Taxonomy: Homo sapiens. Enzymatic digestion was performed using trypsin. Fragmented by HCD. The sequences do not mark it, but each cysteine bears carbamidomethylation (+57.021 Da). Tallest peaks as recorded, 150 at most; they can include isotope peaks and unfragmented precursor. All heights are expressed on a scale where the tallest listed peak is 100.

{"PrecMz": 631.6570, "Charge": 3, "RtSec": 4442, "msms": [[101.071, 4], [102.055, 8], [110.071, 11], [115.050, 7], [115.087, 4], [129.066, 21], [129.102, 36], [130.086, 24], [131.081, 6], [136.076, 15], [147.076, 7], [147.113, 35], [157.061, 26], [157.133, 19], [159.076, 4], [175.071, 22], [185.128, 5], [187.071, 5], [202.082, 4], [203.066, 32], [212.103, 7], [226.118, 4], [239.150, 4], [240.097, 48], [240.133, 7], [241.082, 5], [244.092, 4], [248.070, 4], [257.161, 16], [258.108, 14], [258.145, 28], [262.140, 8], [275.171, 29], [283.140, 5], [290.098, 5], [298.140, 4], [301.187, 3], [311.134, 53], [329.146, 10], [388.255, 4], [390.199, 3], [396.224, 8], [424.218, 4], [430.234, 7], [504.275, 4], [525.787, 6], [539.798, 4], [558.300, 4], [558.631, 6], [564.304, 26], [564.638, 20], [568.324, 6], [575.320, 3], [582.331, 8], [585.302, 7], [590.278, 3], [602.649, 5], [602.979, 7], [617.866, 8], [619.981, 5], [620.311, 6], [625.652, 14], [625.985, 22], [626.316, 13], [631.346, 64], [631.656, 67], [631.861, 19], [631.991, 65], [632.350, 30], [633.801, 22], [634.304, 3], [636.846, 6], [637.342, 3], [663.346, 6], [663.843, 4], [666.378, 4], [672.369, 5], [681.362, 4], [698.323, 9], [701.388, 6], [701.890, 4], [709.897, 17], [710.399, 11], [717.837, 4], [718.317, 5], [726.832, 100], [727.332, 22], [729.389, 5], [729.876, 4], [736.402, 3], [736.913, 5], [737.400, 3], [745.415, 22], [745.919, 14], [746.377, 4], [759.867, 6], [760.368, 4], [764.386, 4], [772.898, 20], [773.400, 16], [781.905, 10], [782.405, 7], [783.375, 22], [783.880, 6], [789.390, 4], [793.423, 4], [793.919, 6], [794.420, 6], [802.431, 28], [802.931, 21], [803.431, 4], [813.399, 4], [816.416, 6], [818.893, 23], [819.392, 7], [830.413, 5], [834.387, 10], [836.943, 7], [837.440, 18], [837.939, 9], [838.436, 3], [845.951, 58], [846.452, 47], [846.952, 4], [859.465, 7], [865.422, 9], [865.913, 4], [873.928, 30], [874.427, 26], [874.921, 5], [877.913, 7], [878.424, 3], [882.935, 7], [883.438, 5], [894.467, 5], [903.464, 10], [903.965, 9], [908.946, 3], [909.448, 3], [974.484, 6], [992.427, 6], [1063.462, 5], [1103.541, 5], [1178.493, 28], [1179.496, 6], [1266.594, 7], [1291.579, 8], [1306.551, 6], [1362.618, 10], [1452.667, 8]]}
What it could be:
- SDSNASFLRAARAGNLDK: confident
Calculated monoisotopic mass: 1891.9500 Da
Protein match: Ankyrin-2 (ANK2, Q01484)
Protein positions: 29-46
Species: Homo sapiens
Measured neutral mass: 1891.949 Da
Peak annotations: 129.102 [y1-H2O] | 130.086 [y1-NH3] | 147.113 [y1] | 175.071 [a2] | 203.066 [b2] | 262.140 [y2] | 290.098 [b3] | 564.304 [y16 3+] | 564.638 [y16 3+ isotope] | 602.649 [y17 3+] | 602.979 [y17 3+ isotope] | 625.652 [parent-H2O 3+] | 625.985 [parent-NH3 3+] | 626.316 [parent-NH3 3+ isotope] | 631.656 [parent 3+] | 631.991 [parent 3+ isotope] | 666.378 [y12 2+] | 701.388 [y13-NH3 2+] | 701.890 [y13-NH3 2+ isotope] | 709.897 [y13 2+] | 710.399 [y13 2+ isotope] | 736.402 [y14-H2O 2+] | 745.415 [y14 2+] | 745.919 [y14 2+ isotope] | 759.867 [b15 2+] | 760.368 [b15 2+ isotope] | 793.423 [y15-H2O 2+] | 793.919 [y15-NH3 2+] | 794.420 [y15-NH3 2+ isotope] | 802.431 [y15 2+] | 802.931 [y15 2+ isotope] | 803.431 [y15 2+ 2nd isotope] | 816.416 [b16 2+] | 836.943 [y16-H2O 2+] | 837.440 [y16-NH3 2+] | 837.939 [y16-NH3 2+ isotope] | 838.436 [y16-NH3 2+ 2nd isotope] | 845.951 [y16 2+] | 846.452 [y16 2+ isotope] | 846.952 [y16 2+ 2nd isotope] | 865.422 [b17-NH3 2+] | 873.928 [b17 2+] | 874.427 [b17 2+ isotope] | 874.921 [b17 2+ 2nd isotope] | 894.467 [y17-H2O 2+] | 903.464 [y17 2+] | 903.965 [y17 2+ isotope]